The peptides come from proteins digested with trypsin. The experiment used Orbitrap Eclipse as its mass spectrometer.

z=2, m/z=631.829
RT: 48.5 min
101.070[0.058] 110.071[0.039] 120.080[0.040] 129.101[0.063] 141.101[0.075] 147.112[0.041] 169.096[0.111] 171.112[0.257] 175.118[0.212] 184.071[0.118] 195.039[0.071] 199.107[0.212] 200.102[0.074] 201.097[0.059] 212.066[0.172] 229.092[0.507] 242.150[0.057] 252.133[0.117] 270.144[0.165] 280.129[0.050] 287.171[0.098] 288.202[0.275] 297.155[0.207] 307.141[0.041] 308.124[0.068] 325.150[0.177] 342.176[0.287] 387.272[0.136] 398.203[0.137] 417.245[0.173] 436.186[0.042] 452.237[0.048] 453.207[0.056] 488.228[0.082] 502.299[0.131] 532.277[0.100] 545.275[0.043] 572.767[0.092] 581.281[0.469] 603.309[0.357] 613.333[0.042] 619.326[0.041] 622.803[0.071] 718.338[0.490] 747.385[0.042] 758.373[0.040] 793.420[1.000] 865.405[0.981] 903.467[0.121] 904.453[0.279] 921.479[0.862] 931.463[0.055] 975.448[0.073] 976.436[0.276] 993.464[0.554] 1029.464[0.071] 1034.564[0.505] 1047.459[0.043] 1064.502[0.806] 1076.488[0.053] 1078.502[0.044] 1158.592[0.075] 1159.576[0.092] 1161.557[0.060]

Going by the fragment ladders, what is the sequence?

Precursor record: m/z 631.829 | charge 2+ | neutral mass 1261.643 Da.

y-ion series, C-terminus onward, starting at 19.018 (water plus a proton):
y1 175.118: +156.100 = R
y2 288.202: +113.084 = L/I
y3 387.272: +99.070 = V
y4 502.299: +115.027 = D
y6 793.420: +291.121 = possibly Q + Y (order not shown)
y7 921.479: +128.059 = Q
y8 1034.564: +113.085 = L/I
From the last y ion to the intact peptide (MH+): 228.09 = possibly M + P, or N + N (order not shown)

b ladder (N-terminus first), start = proton (1.007):
b2 229.092: +228.085 = possibly M + P, or N + N (order not shown)
b3 342.176: +113.084 = L/I
b? 975.448: +633.272 = a gap that this step does not resolve
Between the last b ion and the whole peptide (MH+ - H2O): 269.19 = possibly L/I + R (order not shown)

Reading, N- to C-terminus: <gap 228.085>LQ<gap 291.121>DVLR (unresolved stretches are given as masses). Read L as L or I.

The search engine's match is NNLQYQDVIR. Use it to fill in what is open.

228.085 = NN (calculated 228.086)
291.121 = YQ (calculated 291.122)
Calculated mass 1261.641 Da; observed 1261.643 Da.

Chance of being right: 99%
Matched peaks:
y_6: 793.420
y_7: 921.479
b_2: 229.092
y_8: 1034.564
b_3: 342.176
y_7-NH3: 904.453
y_2: 288.202
y_1: 175.118
b_3-NH3: 325.150
b_2-NH3: 212.066
y_3: 387.272
y_4: 502.299
y_7-H2O: 903.467
b_8: 975.448
a_2: 201.097
immonium Q: 101.070
int. LQ: 242.150
b_4-NH3: 453.207
y_7-H2O++: 452.237
y_5-NH3: 613.333